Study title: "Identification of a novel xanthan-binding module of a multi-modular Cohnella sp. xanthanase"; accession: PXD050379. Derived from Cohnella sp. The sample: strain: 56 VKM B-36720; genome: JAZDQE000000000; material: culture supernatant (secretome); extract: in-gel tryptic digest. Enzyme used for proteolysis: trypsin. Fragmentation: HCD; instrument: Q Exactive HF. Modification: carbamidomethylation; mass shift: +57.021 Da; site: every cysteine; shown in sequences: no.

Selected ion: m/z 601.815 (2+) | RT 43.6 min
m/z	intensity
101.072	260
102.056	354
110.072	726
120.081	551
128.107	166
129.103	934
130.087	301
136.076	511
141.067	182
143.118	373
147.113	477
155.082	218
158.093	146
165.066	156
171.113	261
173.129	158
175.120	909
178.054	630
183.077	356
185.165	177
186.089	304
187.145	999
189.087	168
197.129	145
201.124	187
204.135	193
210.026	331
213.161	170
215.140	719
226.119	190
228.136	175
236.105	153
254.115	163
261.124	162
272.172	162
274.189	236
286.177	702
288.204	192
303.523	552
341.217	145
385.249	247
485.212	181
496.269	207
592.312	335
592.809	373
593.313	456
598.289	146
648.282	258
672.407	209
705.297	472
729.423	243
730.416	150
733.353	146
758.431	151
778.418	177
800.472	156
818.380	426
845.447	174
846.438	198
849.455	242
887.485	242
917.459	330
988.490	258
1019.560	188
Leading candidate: TIAVIGYGSQGH
Probability correct: 99%
Modified residues: none
Formula: C53H83N15O17
Calculated mass: 1201.6091 Da
Bond coverage: 6 of 11
Observed mass: 1201.615 Da
Residues whose order the peaks leave open: T1-I2, G8-H12
Identified fragments: 187.145 = a2+ | 110.072 = imm. H | 215.140 = b2+ | 286.177 = b3+ | 136.076 = imm. Y | 705.297 = y7+ | 593.313 = precursor-H2O++ 13C | 818.380 = y8+ | 592.809 = precursor-H2O++ | 917.459 = y9+ | 101.072 = imm. Q | 648.282 = y6+ | 988.490 = y10+ | 385.249 = b4+ | 485.212 = y5+ | 197.129 = b2-H2O+ | 341.217 = AVIG internal